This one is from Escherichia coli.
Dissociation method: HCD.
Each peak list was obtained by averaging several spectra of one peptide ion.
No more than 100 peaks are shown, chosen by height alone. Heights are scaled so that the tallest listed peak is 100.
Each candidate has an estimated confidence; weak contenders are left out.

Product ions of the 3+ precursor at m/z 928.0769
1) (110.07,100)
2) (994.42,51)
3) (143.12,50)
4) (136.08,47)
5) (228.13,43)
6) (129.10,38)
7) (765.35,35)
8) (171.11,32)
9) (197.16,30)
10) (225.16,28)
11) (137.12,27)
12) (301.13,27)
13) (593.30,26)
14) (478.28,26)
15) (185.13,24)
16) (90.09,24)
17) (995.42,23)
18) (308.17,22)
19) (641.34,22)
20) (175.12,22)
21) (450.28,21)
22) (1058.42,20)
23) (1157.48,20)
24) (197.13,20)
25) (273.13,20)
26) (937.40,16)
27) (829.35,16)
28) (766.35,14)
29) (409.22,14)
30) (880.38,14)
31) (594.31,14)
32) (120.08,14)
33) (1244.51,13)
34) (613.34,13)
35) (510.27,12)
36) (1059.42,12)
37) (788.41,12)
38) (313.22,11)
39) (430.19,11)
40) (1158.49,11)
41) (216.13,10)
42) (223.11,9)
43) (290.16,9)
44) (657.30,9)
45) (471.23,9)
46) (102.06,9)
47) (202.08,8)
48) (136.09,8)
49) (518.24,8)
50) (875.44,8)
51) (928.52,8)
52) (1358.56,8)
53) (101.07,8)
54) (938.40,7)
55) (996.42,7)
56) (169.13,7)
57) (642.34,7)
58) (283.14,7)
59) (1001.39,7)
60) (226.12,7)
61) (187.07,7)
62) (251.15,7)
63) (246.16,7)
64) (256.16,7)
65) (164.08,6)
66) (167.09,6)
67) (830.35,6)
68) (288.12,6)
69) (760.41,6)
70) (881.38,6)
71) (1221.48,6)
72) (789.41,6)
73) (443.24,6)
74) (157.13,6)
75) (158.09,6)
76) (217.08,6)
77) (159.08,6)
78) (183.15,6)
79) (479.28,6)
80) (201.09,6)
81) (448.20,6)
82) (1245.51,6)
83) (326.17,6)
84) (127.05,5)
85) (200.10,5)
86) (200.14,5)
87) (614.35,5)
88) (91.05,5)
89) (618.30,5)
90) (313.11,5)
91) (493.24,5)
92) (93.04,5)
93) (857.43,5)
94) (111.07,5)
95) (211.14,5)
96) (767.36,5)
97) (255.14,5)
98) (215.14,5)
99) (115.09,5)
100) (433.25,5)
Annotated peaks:
| m/z | ion |
|---|---|
| 175.12 | y1 +R |
| 246.16 | y2 +A |
| 409.22 | y3 +Y |
| 510.27 | y4 +T |
| 657.30 | y5 +M[Oxidation] |
| 829.35 | y7 +GD |
| 1001.39 | y9 +GN[Deamidated] |
| 1058.42 | y10 +G |
| 1221.48 | y11 +Y |
| 171.11 | b2 +AV |
| 228.13 | b3 +G |
| 478.28 | b5 +LH |
| 641.34 | b6 +Y |
| 788.41 | b7 +F |
| 875.44 | b8 +S |
| 158.09 | y1-NH3 |
| 493.24 | y4-NH3 |
| 593.30 | y5-CH4SO |
| 765.35 | y7-CH4SO |
| 880.38 | y8-CH4SO |
| 937.40 | y9-CH4SO |
| 994.42 | y10-CH4SO |
| 1157.48 | y11-CH4SO |
| 1244.51 | y12-CH4SO |
| 1358.56 | y13-CH4SO |
| 857.43 | b8-H2O |
| 143.12 | a2 |
| 200.14 | a3 |
| 450.28 | a5 |
| 613.34 | a6 |
| 760.41 | a7 |
| 308.17 | internal GLH |
| 448.20 | internal HYF |
| 471.23 | internal GLHY |
| 102.06 | imm(E) |
| 110.07 | imm(H) |
| 120.08 | imm(F) |
| 136.08 | imm(Y) |
| 111.07 | imm(H) isotope |
| 479.28 | b5 isotope |
| 594.31 | y5-CH4SO isotope |
| 614.35 | a6 isotope |
| 642.34 | b6 isotope |
| 766.35 | y7-CH4SO isotope |
| 767.36 | y7-CH4SO 2nd isotope |
| 789.41 | b7 isotope |
| 830.35 | y7 isotope |
| 881.38 | y8-CH4SO isotope |
| 938.40 | y9-CH4SO isotope |
| 995.42 | y10-CH4SO isotope |
| 996.42 | y10-CH4SO 2nd isotope |
| 1059.42 | y10 isotope |
| 1158.49 | y11-CH4SO isotope |
| 1245.51 | y12-CH4SO isotope |
Assignment: AVGLHYFSKGNGENSYGGN[Deamidated]GDM[Oxidation]TYAR (secure, 99%)
Monoisotopic mass: 2781.2089 Da; Explained intensity: 65%; Bond coverage: 15 of 25; Taxon: Escherichia coli; Order taken from the database: A1-V2, L4-H5, K9-S15, G18-N19, G20-D21